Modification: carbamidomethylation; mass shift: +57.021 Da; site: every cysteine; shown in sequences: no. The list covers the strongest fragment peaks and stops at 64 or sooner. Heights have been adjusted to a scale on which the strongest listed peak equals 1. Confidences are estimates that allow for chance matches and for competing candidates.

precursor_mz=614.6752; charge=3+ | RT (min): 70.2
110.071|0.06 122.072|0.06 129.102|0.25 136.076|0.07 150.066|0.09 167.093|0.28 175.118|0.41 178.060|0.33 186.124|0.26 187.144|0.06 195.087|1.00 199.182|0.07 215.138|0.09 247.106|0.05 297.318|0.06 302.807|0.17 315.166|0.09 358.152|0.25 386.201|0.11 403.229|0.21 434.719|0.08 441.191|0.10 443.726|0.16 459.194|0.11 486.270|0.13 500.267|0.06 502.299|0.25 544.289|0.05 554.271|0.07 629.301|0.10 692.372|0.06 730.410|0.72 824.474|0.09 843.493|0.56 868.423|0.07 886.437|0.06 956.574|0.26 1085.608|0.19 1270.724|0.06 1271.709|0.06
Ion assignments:
* 175.118 = y1+
* 403.229 = y3+
* 502.299 = y4+
* 730.410 = y6+
* 843.493 = y7+
* 956.574 = y8+
* 1085.608 = y9+
* 1270.724 = y11+
* 824.474 = y14++
* 195.087 = b2+
* 358.152 = b3+
* 459.194 = b4+
* 629.301 = b6+
* 886.437 = b8+
* 443.726 = b8++
* 500.267 = b9++
* 386.201 = y3-NH3+
* 441.191 = b4-H2O+
* 554.271 = b5-H2O+
* 868.423 = b8-H2O+
* 434.719 = b8-H2O++
* 167.093 = a2+
* 186.124 = GK internal
* 187.144 = TI-CO internal
* 215.138 = TI internal
* 315.166 = GKE internal
* 110.071 = Imm-H
* 136.076 = Imm-Y
Suggested sequence: GHYTIGKEIIDLVLDR (prob. 0.99)
Elemental formula: C83H136N22O25; Calculated mass: 1841.0047 Da; Mass error: -0.5 ppm; Matched intensity: 81%; Precursor neutral mass: 1841.004 Da; Residues whose order the peaks leave open: G1-H2, D11-L12, L14-D15

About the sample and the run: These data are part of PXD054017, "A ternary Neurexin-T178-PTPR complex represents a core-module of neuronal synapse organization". The study's record names Mus musculus and Rattus norvegicus. The enzyme used for digestion was trypsin.